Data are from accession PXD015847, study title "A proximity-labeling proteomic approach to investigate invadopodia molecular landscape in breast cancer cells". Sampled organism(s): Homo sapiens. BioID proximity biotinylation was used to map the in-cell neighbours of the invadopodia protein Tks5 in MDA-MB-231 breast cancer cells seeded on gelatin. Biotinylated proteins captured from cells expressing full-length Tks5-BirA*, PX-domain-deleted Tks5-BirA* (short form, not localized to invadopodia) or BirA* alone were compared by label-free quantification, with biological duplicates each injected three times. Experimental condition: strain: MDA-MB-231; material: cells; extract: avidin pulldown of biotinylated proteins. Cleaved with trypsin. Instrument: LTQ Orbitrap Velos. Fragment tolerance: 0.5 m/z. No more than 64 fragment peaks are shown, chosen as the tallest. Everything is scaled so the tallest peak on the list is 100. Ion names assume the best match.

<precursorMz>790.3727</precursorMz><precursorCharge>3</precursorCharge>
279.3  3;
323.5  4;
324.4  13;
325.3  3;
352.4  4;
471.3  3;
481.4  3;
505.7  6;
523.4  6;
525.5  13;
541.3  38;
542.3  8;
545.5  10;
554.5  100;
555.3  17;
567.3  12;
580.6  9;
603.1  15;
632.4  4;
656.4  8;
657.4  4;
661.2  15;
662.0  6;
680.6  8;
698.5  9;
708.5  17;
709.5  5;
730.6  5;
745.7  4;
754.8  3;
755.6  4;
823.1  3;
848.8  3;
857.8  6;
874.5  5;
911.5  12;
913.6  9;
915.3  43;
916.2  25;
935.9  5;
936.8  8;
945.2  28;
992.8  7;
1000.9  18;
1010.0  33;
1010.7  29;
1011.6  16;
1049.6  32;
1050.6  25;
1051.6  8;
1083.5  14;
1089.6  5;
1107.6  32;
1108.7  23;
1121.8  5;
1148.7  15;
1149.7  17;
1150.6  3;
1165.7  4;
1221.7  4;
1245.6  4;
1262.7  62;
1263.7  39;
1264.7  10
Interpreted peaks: y10++ = 554.5; b10 = 1262.7; b15++ = 915.3; b10 M+1 = 1263.7; y5 = 541.3; b8 = 1049.6; y10 = 1107.6; y9 = 1010.7; y17++ = 945.2; b8 M+1 = 1050.6; y10 M+1 = 1108.7; b5 = 708.5; y9 M+1 = 1011.6; y12++ = 661.2; b9 = 1148.7; y19++ = 1083.5; b8++ = 525.5; a2 = 324.4; y10-H2O++ = 545.5; y8 = 913.6; y5 M+1 = 542.3; b11++ = 680.6; y6 = 656.4; y5-H2O = 523.4; b14++ = 857.8; y10-H2O = 1089.6; b10-NH3 = 1245.6; y6 M+1 = 657.4; y11 = 1221.7; b2 = 352.4; b3 = 481.4
Peptide: [+57.0215]-FFEARPEDVNPPKEDYGSSK
Posterior probability: 85%
Alternatives: none close
Modifications: carbamidomethylation on the N-terminus; Calculated mass: 2368.0972 Da; Intensity explained: 70%; Measured neutral mass: 2368.096 Da